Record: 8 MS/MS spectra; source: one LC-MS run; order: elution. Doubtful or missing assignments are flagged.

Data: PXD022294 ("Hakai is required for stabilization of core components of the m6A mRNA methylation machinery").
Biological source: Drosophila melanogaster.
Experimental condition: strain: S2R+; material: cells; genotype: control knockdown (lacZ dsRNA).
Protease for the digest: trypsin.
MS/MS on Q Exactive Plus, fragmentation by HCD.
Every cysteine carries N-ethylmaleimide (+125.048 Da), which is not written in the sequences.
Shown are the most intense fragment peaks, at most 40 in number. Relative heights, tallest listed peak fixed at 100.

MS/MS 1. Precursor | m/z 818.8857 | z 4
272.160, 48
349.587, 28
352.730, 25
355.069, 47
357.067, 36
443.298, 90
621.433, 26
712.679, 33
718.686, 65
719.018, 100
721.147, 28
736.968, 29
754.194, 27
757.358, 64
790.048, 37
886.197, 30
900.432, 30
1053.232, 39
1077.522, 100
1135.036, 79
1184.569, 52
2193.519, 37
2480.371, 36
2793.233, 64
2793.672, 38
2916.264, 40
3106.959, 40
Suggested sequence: TVAESSNSQVDPSNASPHNAPATEQHGDPAKK picked at isotope +1 [tentative]
Annotated peaks: {"y4": 443.298, "y21^2+": 1077.522, "y21^3+": 718.686, "y22^2+": 1135.036, "y23^2+": 1184.569, "y23^3+": 790.048, "b3": 272.160, "y21^3+ iso1": 719.018}

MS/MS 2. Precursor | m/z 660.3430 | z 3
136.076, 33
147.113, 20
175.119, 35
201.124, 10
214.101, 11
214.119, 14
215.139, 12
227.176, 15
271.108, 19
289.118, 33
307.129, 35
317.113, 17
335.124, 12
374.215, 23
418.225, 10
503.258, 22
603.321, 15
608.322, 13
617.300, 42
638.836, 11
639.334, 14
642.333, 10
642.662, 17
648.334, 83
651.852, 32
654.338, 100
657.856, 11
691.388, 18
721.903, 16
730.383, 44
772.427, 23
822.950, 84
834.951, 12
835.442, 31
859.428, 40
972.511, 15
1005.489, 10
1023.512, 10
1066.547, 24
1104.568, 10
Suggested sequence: (+42.01)-EYTTKVDKLELNEAQR [leaning]
Annotated peaks: {"y1": 175.119, "y3": 374.215, "y4": 503.258, "y5": 617.300, "y6": 730.383, "y7": 859.428, "y8": 972.511, "y10^2+": 608.322, "y11^2+": 657.856, "y12^2+": 721.903, "y13^2+": 772.427, "y14^2+": 822.950, "y15^3+": 603.321, "b2": 335.124, "b2-H2O": 317.113, "a2": 307.129, "precursor-H2O^3+": 654.338, "imm(Y)": 136.076}

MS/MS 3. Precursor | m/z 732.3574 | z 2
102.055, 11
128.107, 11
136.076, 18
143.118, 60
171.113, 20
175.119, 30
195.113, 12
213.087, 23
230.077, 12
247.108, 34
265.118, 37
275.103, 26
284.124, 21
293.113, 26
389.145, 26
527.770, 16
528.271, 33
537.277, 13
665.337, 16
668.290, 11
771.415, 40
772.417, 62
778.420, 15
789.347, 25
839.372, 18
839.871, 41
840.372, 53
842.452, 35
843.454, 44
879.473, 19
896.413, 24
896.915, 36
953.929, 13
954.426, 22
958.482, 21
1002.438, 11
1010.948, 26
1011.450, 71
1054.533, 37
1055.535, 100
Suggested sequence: no reliable match

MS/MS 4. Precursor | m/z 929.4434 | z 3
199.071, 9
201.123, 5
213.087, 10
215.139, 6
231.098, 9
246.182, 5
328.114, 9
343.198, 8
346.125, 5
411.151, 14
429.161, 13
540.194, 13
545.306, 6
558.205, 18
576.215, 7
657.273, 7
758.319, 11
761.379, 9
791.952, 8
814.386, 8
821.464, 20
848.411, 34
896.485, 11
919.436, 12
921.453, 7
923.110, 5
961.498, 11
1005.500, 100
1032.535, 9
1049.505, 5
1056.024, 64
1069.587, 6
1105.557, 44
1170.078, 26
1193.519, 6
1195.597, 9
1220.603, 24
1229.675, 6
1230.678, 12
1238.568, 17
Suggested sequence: ESETEVTPAFERDVYAISSEQGNVK picked at isotope +1 [confident]
Bonds covered: 13 of 24
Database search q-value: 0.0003
Annotated peaks: {"y2": 246.182, "y5": 545.306, "y7": 761.379, "y8": 848.411, "y9": 961.498, "y10": 1032.535, "y11": 1195.597, "y16^2+": 921.453, "y18^2+": 1005.500, "y19^2+": 1056.024, "y20^2+": 1105.557, "y21^2+": 1170.078, "y22^2+": 1220.603, "b3": 346.125, "b5": 576.215, "y3-NH3": 343.198, "b2-H2O": 199.071, "b3-H2O": 328.114, "b4-H2O": 429.161, "b5-H2O": 558.205, "b6-H2O": 657.273, "b7-H2O": 758.319, "precursor-H2O^3+": 923.110, "int(VT)": 201.123, "int(ET-H2O)": 213.087, "int(ET)": 231.098}

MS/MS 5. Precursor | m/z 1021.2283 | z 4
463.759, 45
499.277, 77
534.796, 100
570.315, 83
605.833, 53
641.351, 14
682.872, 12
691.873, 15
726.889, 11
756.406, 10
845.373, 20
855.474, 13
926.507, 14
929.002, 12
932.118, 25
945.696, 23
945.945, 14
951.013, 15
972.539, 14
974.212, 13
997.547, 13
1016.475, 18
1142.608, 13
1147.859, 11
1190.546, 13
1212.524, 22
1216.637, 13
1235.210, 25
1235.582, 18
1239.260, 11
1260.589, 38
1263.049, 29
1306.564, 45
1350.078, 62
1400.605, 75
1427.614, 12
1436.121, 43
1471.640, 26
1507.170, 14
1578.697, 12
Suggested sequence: FPAINAAAVAAAAAATSSTSNTASTSKEEGKEDDWQQCR picked at isotope +1 [fairly confident]; PFAINAAAVAAAAAATSSTSNTASTSKEEGKEDDWQQCR picked at isotope +1 [doubtful]
Bonds covered: 13 of 38
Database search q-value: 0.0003
Annotated peaks, taking the likeliest candidate: {"y5": 845.373, "y20^2+": 1212.524, "y21^2+": 1263.049, "y22^2+": 1306.564, "y23^2+": 1350.078, "y24^2+": 1400.605, "y25^2+": 1436.121, "y26^2+": 1471.640, "y27^2+": 1507.170, "b8": 756.406, "b9": 855.474, "b10": 926.507, "b11": 997.547, "y25-NH3^2+": 1427.614, "precursor-H2O^4+": 1016.475}

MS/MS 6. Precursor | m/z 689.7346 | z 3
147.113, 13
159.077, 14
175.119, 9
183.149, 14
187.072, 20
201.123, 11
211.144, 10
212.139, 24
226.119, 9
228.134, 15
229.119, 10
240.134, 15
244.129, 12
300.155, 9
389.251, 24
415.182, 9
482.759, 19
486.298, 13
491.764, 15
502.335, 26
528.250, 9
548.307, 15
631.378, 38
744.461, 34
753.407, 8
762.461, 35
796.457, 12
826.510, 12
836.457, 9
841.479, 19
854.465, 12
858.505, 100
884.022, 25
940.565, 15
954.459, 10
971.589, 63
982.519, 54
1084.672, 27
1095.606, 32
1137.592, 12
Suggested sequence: ADIDKPLTQLLNLELGGKK picked at isotope +1 [confident]
Bonds covered: 13 of 18
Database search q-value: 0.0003
Annotated peaks: {"y1": 147.113, "y4": 389.251, "y5": 502.335, "y6": 631.378, "y7": 744.461, "y8": 858.505, "y9": 971.589, "y9^2+": 486.298, "y10": 1084.672, "y14^2+": 762.461, "y15^2+": 826.510, "y16^2+": 884.022, "y17^2+": 940.565, "b2": 187.072, "b3": 300.155, "b4": 415.182, "b8": 854.465, "b9": 982.519, "b9^2+": 491.764, "b10": 1095.606, "b10^2+": 548.307, "y8-NH3": 841.479, "b8-H2O": 836.457, "b9-H2O^2+": 482.759, "a2": 159.077, "int(PL-CO)": 183.149, "int(DI-CO)": 201.123, "int(PL)": 211.144, "int(LN)": 228.134, "int(DI)": 229.119, "int(DK)": 244.129}

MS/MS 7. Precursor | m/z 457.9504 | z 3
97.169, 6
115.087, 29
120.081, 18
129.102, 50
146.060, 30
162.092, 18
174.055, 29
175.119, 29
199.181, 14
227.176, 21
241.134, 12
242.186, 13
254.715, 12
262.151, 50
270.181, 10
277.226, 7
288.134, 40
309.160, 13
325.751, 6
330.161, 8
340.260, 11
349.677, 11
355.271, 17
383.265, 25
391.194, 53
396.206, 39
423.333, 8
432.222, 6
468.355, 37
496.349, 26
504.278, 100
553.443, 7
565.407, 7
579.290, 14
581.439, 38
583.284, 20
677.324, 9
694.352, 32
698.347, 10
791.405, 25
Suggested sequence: LKLLLPW(+3.99)LESR [fairly confident]
Bonds covered: 9 of 10
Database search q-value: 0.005
Annotated peaks: {"y1": 175.119, "y2": 262.151, "y3": 391.194, "y4": 504.278, "y5": 694.352, "y6": 791.405, "y6^2+": 396.206, "b2": 242.186, "b3": 355.271, "b4": 468.355, "b5": 581.439, "y5-NH3": 677.324, "a5": 553.443, "int(LL-CO)": 199.181, "int(LL)": 227.176, "int(PW(+3.99))": 288.134, "int(LLL)": 340.260}

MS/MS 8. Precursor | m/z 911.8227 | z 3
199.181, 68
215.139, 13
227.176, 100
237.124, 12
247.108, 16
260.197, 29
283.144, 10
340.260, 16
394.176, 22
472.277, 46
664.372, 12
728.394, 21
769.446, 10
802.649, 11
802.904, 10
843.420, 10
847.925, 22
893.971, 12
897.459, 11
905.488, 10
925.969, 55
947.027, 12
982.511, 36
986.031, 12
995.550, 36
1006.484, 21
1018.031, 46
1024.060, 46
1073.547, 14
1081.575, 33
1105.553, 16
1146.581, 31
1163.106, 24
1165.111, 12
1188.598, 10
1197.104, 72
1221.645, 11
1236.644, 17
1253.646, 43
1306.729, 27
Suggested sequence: LLLTEQALGVLSNM(+15.99)KVYDQQPDLK picked at isotope +1 [confident]
Bonds covered: 14 of 23
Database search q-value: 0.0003
Annotated peaks: {"y2": 260.197, "y4": 472.277, "y6": 728.394, "y7": 843.420, "y8": 1006.484, "y9": 1105.553, "y14^2+": 847.925, "y15^2+": 897.459, "y16^2+": 925.969, "y17^2+": 982.511, "y18^2+": 1018.031, "y20^2+": 1146.581, "y21^2+": 1197.104, "y22^2+": 1253.646, "b2": 227.176, "b3": 340.260, "b7": 769.446, "y16-CH4SO^2+": 893.971, "y18-CH4SO^2+": 986.031, "y19-NH3^2+": 1073.547, "y21-CH4SO^2+": 1165.111, "y21-NH3^2+": 1188.598, "y22-CH4SO^2+": 1221.645, "a2": 199.181, "precursor-H2O^3+": 905.488, "int(LT)": 215.139}